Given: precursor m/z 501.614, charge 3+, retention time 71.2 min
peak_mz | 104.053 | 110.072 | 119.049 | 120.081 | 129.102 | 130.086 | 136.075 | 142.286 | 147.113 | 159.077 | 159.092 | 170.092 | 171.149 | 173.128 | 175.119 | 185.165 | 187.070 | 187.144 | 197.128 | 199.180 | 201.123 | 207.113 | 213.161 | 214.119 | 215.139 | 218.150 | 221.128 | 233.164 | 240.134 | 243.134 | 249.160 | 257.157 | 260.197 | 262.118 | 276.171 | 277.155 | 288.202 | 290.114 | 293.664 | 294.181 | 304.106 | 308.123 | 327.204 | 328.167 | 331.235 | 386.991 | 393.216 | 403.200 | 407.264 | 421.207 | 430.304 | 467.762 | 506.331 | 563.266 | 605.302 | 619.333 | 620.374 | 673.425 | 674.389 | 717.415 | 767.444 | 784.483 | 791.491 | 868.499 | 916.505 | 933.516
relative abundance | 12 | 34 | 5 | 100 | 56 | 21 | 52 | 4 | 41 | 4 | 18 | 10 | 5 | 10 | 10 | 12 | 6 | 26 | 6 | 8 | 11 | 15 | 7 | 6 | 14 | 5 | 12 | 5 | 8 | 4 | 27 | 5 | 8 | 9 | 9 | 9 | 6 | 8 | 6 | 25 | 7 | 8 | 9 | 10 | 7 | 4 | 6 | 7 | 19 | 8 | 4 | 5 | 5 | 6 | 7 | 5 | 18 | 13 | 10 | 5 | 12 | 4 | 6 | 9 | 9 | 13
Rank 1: IYGSLTTFNVLFK (99%)
Chemical formula: C73H111N15O19
Cleavages seen: 9 of 12
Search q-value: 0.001
Precursor neutral mass: 1501.820 Da
Order not shown by the fragments: I1-Y2, G3-S4, L5-T6
Annotated peaks: F immonium 120.081, y1-H2O 129.102, y1-NH3 130.086, Y immonium 136.075, y1 147.113, int SL-CO 173.128, int VL-CO 185.165, int LT-CO 187.144, int LT-H2O 197.128, int SL 201.123, int VL 213.161, int NV 214.119, int LT 215.139, a2 249.160, int FN 262.118, y2-H2O 276.171, b2 277.155, int YGS-H2O 290.114, y2 294.181, int YGS 308.123, int NVL 327.204, b4-H2O 403.200, y3 407.264, b4 421.207, y4 506.331, y5 620.374, y6 767.444, y7 868.499

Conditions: The specimen is from Maribacter sp. MAR_2009_72. Protease: trypsin. Run on Q Exactive HF, fragmented with HCD.